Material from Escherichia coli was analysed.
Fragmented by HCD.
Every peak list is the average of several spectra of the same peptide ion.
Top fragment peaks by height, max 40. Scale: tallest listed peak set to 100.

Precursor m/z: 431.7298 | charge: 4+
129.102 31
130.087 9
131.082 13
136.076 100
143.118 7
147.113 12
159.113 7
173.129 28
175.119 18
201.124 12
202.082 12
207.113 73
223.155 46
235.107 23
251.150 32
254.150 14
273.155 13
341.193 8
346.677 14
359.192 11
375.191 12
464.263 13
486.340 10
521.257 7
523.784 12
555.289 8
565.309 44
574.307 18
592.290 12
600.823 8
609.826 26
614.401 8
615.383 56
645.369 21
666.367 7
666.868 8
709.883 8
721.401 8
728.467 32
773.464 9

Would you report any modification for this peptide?
None.

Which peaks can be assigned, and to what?
- 136.076: imm Y
- 207.113: a2
- 129.102: y1-18
- 173.129: int SL-28
- 609.826: y12^2
- 235.107: b2
- 645.369: y6
- 574.307: y11^2
- 201.124: int SL
- 147.113: y1
- 523.784: y10^2
- 130.087: y1-17
- 773.464: y7
- 709.883: y14^2
- 600.823: y12-18^2
- 666.868: y13^2 iso1
- 666.367: y13^2

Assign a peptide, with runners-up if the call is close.
* AYASLATSADKGAVRDK	99%

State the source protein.
Dihydroxy-acid dehydratase (ilvD, P05791), residues 595 to 611.

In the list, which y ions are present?
y1, y6, y7, y10, y11, y12, y13 and y14.

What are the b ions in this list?
b2.

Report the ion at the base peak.
The annotation at m/z 136.076 is imm Y, which stands for the immonium ion of tyrosine.